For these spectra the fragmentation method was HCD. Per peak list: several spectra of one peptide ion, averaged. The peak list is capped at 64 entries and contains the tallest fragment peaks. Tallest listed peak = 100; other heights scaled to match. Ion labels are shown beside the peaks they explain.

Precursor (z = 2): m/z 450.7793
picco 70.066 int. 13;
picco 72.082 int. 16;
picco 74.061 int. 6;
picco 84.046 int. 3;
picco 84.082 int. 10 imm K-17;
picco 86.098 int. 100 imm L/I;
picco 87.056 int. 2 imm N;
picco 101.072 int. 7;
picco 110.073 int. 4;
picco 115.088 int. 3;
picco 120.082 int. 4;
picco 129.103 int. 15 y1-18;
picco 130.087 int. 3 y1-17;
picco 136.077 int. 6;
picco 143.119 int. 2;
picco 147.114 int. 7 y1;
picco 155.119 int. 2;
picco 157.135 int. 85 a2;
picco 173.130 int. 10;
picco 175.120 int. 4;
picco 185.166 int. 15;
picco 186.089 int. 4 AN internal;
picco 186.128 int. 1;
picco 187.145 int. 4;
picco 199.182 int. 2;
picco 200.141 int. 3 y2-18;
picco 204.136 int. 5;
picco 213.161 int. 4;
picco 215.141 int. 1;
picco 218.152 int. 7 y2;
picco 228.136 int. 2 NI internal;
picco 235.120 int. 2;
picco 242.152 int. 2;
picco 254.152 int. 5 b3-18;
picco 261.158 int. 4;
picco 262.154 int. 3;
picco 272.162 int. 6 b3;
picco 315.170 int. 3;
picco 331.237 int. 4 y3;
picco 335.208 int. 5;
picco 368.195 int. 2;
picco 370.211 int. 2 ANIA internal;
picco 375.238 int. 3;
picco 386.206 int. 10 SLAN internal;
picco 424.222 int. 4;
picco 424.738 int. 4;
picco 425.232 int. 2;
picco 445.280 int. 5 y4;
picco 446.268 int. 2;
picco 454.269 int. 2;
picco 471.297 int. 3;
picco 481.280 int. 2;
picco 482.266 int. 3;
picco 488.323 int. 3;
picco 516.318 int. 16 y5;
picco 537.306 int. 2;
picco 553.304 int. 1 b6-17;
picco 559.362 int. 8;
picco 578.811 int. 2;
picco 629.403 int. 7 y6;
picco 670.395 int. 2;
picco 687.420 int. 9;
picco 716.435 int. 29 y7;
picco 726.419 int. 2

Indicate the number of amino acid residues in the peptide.
9 residues.

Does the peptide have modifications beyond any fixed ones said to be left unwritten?
Modifications to report: none.

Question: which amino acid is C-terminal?
It is lysine (K).

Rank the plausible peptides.
ALSLANIAK
Estimated probability: 99%
Other possibilities: -

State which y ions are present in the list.
y1, y2, y3, y4, y5, y6 and y7.

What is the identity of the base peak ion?
m/z 86.098 represents imm L/I, namely the immonium ion of leucine or isoleucine.